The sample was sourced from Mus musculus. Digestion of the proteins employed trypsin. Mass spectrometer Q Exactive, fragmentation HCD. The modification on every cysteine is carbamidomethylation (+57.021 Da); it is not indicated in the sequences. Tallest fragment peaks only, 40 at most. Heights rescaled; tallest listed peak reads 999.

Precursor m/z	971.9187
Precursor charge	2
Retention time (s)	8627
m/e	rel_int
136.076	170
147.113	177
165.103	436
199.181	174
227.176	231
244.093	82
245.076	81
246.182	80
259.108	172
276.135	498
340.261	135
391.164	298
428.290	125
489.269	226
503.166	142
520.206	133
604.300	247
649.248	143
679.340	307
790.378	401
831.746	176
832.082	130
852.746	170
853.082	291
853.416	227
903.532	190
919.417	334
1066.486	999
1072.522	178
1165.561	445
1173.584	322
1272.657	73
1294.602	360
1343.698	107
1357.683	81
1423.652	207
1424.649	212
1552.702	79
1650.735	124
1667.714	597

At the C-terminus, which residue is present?
It is lysine (K).

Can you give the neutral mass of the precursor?
1941.823 Da [(m/z − 1.00728) × 2].

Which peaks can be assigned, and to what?
y1 (147.113), int(QD) (244.093), int(DE) (245.076), y2 (246.182), b2-NH3 (259.108), b2 (276.135), b3 (391.164), y4 (489.269), int(DEEE) (503.166), b4 (520.206), y5 (604.300), b5 (649.248), y6 (790.378), y7 (919.417), y8 (1066.486), y9 (1165.561), y10 (1294.602), y11 (1423.652), y11 M+1 (1424.649), y12 (1552.702), y13 (1667.714)

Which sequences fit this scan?
FQDEEEVFEWN(deam)NEVK
Assignment confidence: strong, 95%

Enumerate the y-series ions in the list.
y1, y2, y4, y5, y6, y7, y8, y9, y10, y11, y12 and y13.

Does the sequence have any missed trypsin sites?
None.

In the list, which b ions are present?
b2, b3, b4 and b5.

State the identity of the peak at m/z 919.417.
The ion y7 gives the peak at m/z 919.417; it corresponds to the last 7 residues (EWNNEVK), charge 1+.